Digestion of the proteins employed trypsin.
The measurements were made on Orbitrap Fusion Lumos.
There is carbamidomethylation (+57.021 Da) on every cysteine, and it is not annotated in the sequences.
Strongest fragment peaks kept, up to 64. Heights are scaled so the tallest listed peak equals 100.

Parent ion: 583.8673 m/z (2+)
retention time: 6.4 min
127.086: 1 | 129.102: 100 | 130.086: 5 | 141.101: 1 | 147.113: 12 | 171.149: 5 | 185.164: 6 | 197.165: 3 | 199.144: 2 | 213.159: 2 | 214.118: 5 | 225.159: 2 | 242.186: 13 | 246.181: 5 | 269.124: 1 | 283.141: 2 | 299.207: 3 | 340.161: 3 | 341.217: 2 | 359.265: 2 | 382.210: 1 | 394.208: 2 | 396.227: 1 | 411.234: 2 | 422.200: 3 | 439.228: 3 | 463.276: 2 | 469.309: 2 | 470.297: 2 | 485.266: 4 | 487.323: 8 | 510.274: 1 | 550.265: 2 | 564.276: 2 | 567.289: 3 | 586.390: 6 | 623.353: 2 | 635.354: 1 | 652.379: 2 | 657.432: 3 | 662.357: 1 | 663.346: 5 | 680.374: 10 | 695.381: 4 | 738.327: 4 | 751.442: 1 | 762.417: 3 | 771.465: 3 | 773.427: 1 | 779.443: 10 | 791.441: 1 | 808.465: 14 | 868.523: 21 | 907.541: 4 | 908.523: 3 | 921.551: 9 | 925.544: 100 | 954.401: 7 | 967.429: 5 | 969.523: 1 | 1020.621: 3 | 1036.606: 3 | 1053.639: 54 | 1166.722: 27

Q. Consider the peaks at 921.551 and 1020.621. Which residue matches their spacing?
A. The residue matching the gap of 99.070 is valine (V), residue mass 99.068.

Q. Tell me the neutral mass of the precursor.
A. 1165.720 Da, the result of (m/z minus 1.00728) times 2.

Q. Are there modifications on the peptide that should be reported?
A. None to report.

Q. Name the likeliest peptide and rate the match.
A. IKGPNAVQLVK
Match probability: 99%
Next best: nothing close

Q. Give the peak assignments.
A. y1 at 147.113 | y2 at 246.181 | y3 at 359.265 | y4 at 487.323 | y5 at 586.390 | y6 at 657.432 | y7 at 771.465 | y8 at 868.523 | y9 at 925.544 | y9 2+ at 463.276 | y10 at 1053.639 | b2 at 242.186 | b3 at 299.207 | b8 at 808.465 | b9 at 921.551 | b10 at 1020.621 | y1-H2O at 129.102 | y1-NH3 at 130.086 | y4-H2O at 469.309 | y4-NH3 at 470.297 | y9-NH3 at 908.523 | y10-NH3 at 1036.606 | b2-NH3 at 225.159 | b8-NH3 at 791.441 | b8-NH3 2+ at 396.227 | p at 1166.722 | int. LV-CO at 185.164 | int. LV at 213.159 | int. GPN at 269.124 | int. PNA at 283.141 | int. GPNA at 340.161 | int. VQL at 341.217 | int. PNAV at 382.210 | int. PNAVQL at 623.353

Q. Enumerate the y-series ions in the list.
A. y1, y2, y3, y4, y5, y6, y7, y8, y9 and y10.

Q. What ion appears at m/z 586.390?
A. The ion y5 gives the peak at m/z 586.390; it corresponds to the last 5 residues (VQLVK), charge 1+.

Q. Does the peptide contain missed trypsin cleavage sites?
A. The count is 1, after K2.

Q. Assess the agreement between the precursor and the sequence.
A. The computed m/z is 583.8664; the error is therefore +1.5 ppm.